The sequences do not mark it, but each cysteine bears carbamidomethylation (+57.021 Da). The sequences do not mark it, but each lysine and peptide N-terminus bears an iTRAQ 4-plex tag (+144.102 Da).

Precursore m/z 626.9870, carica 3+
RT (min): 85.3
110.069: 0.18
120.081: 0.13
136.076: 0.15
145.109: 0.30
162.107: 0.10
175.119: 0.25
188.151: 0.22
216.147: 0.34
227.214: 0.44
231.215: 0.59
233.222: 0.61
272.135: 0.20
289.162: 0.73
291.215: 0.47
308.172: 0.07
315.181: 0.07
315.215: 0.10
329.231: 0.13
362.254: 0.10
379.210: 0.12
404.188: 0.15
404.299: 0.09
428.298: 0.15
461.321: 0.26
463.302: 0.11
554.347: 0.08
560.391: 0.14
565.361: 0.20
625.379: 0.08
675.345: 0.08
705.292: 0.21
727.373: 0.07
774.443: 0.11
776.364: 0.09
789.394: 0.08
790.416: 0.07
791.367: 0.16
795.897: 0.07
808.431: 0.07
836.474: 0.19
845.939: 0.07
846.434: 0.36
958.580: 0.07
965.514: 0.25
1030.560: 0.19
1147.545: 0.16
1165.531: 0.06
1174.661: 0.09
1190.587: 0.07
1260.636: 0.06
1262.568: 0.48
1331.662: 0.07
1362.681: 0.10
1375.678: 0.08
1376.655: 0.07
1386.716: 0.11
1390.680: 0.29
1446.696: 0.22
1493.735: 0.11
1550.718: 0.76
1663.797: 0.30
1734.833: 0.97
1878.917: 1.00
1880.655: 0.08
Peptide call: ALPAGALVSLDWDDNR and a sodium ion in place of a proton (+21.982 Da), position not fixed by the fragments 90%
Measured neutral mass: 1877.939 Da
Identified fragments:
whole tag 145.109
y1 175.119
a1 188.151
b1 216.147
y2-NH3 272.135
y2 289.162
b2 329.231
y3 404.188
b5 554.347
b6 625.379
y5 705.292
b11 1174.661
y14 1550.718
y15 1663.797

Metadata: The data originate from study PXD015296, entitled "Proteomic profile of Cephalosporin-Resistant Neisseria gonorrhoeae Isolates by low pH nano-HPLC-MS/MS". Biological source: Neisseria gonorrhoeae. The sample: material: cells; medium: GC agar; time: 20 h growth; extract: whole-cell lysate, tryptic peptides; itraq channels: reference strain ATCC 49226 (114) and three cephalosporin-resistant clinical isolates (115, 116, 117). Digestion was done with trypsin. The experiment used Q Exactive as its mass spectrometer.